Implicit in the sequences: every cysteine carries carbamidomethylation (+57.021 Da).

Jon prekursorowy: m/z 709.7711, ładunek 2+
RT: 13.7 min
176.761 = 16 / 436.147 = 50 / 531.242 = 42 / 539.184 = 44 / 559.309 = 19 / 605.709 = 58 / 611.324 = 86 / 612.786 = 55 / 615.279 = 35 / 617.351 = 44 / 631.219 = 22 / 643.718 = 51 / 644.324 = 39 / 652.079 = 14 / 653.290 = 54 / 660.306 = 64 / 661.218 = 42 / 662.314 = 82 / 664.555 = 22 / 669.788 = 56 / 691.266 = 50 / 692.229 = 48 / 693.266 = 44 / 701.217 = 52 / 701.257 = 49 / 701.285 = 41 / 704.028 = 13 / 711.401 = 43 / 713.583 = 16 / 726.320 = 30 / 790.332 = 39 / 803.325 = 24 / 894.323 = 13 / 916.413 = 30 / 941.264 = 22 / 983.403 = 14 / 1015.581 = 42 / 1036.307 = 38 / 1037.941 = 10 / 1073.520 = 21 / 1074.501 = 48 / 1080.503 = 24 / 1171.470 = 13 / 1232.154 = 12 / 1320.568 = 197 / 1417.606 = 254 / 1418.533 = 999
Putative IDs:
- CSSTPCS[+79.9663]PMRR: 0.90
PTMs: phosphorylation on S7
Formula: C50H88N19O21PS3
Theoretical neutral mass: 1417.5302 Da
Error: -1.8 ppm
Matched intensity: 38%
Bond coverage: 4 of 10
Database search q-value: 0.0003
Protein: Macrophage immunometabolism regulator (MACIR, Q96GV9)
Residues: 36-46
Species: Homo sapiens
Observed mass: 1417.528 Da
Residues whose order the peaks leave open: C1-S2, S3-T4, P5-C6, P8-R11
Ion assignments: b4+ = 436.147; y4+ = 559.309; prec-NH3++ = 701.257; y5+ = 726.320; y7+ = 983.403; y9+ = 1171.470; prec+ = 1418.533

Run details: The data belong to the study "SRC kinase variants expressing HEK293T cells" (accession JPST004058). Taxonomy: Homo sapiens. Recorded for this sample: strain: HEK293T; material: cell lysate; extract: TiO2 phosphopeptide enrichment. For digestion, trypsin was used.